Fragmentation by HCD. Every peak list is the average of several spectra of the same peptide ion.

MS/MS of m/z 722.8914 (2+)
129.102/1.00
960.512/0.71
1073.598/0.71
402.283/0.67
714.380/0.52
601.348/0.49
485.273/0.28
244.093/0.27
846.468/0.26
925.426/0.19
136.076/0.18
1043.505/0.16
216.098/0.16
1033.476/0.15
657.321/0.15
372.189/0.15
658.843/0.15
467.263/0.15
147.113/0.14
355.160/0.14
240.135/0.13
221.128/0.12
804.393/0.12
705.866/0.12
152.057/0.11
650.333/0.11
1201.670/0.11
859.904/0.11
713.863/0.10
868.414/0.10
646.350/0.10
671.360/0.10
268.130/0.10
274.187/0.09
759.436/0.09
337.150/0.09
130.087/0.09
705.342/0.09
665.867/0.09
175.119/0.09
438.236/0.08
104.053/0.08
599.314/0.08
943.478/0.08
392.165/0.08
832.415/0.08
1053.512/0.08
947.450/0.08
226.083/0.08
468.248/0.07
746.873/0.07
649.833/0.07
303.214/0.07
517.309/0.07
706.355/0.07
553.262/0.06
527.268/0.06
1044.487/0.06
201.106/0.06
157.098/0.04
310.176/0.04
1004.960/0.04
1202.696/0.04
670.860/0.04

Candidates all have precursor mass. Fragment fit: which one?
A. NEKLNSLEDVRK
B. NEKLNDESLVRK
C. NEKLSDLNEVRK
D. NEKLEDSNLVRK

Answer A: NEKLNSLEDVRK. A count of matched b and y ions gives 17 for A, 15 for B, 13 for C and 13 for D.

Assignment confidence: very high
Fragment assignments: 147.113 y1 | 303.214 y2 | 402.283 y3 | 517.309 y4 | 646.350 y5 | 759.436 y6 | 846.468 y7 | 960.512 y8 | 1073.598 y9 | 601.348 y10²⁺ | 665.867 y11²⁺ | 244.093 b2 | 372.189 b3 | 485.273 b4 | 599.314 b5 | 1043.505 b9 | 649.833 b11²⁺ | 129.102 y1-H2O | 130.087 y1-NH3 | 943.478 y8-NH3 | 226.083 b2-H2O | 355.160 b3-NH3 | 467.263 b4-H2O | 468.248 b4-NH3 | 216.098 a2 | 714.380 precursor-NH3²⁺ | 650.333 b11²⁺+i